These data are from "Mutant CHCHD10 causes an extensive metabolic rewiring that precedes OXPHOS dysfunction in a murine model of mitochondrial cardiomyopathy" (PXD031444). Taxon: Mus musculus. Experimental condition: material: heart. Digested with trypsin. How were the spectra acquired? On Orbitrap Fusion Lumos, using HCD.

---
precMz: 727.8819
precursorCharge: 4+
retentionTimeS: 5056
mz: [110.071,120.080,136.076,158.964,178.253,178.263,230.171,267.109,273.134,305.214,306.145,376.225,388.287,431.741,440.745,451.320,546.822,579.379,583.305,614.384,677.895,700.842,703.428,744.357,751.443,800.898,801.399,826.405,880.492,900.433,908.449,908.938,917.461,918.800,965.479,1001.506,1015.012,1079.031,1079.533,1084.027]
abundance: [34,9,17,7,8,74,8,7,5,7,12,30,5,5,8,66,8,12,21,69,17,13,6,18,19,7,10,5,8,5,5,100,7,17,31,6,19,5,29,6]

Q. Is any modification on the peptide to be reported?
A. Modified: yes (a TMTpro tag on the N-terminus and a TMTpro tag on K20).

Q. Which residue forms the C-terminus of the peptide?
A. Lysine [K].

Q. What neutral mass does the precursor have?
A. The neutral mass is 2907.498 Da, from (m/z − 1.00728) × 4.

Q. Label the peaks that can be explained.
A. [(908.938, "b14 2+"), (614.384, "y2"), (451.320, "y1"), (110.071, "Imm-H"), (965.479, "b15 2+"), (376.225, "y3 2+"), (1079.533, "b17 2+"), (583.305, "b2"), (1015.012, "b16 2+"), (751.443, "y3"), (744.357, "b11 2+"), (136.076, "Imm-Y"), (700.842, "b10 2+"), (801.399, "b12 2+ 13C"), (120.080, "Imm-F"), (546.822, "y6 2+"), (880.492, "y4"), (440.745, "y4 2+"), (267.109, "internal EH"), (305.214, "intact tag"), (800.898, "b12 2+"), (431.741, "y4-H2O 2+")]

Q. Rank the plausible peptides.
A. {"(+304.21)-YDVGGGERFDSLTDLVEHYK(+304.21)": 0.99}

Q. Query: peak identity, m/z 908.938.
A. The ion b14 2+ accounts for m/z 908.938: the first 14 residues (YDVGGGERFDSLTD), charge 2+.

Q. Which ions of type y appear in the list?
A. y1, y2, y3, y4 and y6.

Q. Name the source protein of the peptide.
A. Tyrosine-protein phosphatase non-receptor type 11 (Ptpn11, P35235), residues 179 to 198.

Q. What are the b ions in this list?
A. b2, b10, b11, b12, b14, b15, b16 and b17.